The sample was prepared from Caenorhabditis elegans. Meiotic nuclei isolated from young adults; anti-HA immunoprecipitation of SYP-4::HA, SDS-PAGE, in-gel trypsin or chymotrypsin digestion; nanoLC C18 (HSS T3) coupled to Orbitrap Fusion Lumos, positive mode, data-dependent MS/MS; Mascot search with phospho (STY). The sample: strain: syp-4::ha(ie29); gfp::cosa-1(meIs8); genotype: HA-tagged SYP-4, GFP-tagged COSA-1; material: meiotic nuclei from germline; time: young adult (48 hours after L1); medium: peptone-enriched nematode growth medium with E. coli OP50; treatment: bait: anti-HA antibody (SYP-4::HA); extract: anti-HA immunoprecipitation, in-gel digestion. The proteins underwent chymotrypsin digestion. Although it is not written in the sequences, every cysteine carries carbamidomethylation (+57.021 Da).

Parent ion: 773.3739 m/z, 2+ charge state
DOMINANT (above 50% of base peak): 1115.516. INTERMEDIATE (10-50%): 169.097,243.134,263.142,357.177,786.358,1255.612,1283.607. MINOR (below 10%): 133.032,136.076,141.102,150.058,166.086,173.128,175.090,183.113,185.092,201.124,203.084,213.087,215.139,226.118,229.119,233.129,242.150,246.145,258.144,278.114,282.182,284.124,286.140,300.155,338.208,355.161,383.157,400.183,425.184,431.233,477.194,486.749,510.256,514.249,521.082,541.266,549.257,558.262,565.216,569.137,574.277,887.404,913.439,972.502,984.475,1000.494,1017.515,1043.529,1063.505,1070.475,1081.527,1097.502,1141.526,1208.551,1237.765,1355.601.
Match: MATNRPDTLDPALM [near certain]
PTMs: none | Calculated mass: 1544.7327 Da | Precursor error: +0.4 ppm | Intensity explained: 62% | Backbone bonds with an ion: 8 of 13 | Protein: 26S proteasome regulatory subunit 7 (rpt-1, Q18787) | Position in protein: 321-334 | Species: Caenorhabditis elegans | Specificity: one end was not made by the enzyme | Order not fixed by the main ion series: M1-A2, T3-R5, P6-D7, P11-A12
Ions assigned:
  1115.516 b10
  1255.612 a12
  1283.607 b12
  169.097 internal PA
  786.358 b7
  263.142 y2
  549.257 b10-18^2
  431.233 y4
  141.102 internal PA-28
  282.182 internal PAL
  558.262 b10^2
  1000.494 b9
  150.058 y1
  215.139 internal TL
  1097.502 b10-18
  284.124 internal DPA
  229.119 internal LD
  213.087 internal PD
  175.090 a2
  574.277 b5
  887.404 b8
  185.092 internal PD-28
  203.084 b2
  201.124 internal LD-28